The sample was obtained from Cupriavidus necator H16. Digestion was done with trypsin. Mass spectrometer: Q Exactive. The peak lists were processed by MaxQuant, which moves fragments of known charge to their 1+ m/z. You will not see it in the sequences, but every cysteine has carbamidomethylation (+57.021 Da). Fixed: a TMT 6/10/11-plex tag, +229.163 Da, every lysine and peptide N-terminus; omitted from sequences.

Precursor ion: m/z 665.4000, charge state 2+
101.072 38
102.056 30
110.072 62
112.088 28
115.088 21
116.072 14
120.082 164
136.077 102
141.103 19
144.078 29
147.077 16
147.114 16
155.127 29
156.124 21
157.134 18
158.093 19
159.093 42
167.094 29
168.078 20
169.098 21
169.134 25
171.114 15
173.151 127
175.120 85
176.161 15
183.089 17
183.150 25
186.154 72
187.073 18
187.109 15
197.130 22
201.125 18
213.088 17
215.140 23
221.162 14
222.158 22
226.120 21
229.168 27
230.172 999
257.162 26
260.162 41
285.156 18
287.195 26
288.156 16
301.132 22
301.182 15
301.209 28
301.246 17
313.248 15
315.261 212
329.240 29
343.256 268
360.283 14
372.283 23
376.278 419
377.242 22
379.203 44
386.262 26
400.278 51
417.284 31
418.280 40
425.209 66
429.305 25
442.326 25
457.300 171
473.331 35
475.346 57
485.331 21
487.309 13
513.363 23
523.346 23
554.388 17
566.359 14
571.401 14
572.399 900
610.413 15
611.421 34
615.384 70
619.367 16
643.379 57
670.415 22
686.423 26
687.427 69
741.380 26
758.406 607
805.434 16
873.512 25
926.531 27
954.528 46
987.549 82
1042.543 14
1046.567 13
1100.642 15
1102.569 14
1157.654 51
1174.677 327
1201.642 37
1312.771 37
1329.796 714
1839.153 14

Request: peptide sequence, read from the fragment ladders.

Given a precursor m/z of 665.4000 and a charge of 2+, the neutral mass equals 1328.785 Da.

Starting from water plus a proton (19.018), the y series reads from the C-terminus:
y1 376.278: +357.260 = K(+229.16)
y2 475.346: +99.068 = V
y3 572.399: +97.053 = P
y4 687.427: +115.028 = D
y5 873.512: +186.085 = W
y6 987.549: +114.037 = N
MH+ minus the last y ion: 342.24 = L/I with the terminal +229.16

b-ion ladder, read starting at the N-terminus, from a single proton (1.007):
b1 343.256: +342.249 = L/I with the terminal +229.16
b2 457.300: +114.044 = N
b3 643.379: +186.079 = W
b4 758.406: +115.027 = D
b6 954.528: +196.122 = a gap, perhaps P + V
Taking water and the last b ion from MH+ leaves 357.25 = K(+229.16)

It matches INWDPVK, which is 1328.786 Da by calculation. Note that the steps do not separate L from I.

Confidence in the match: 99%
Peak identities: immonium W 159.09 | int(PV-CO) 169.13 | int(PV) 197.13 | int(DP) 213.09 | whole tag 230.17 | int(NW) 301.13 | a1 315.26 | b1 343.26 | y1 376.28 | a2 429.31 | b2 457.30 | y2 475.35 | y3-H2O 554.39 | y3 572.40 | a3 615.38 | b3 643.38 | y4 687.43 | b4-NH3 741.38 | b4 758.41 | y5 873.51 | a6 926.53 | b6 954.53 | y6 987.55 | p 1329.80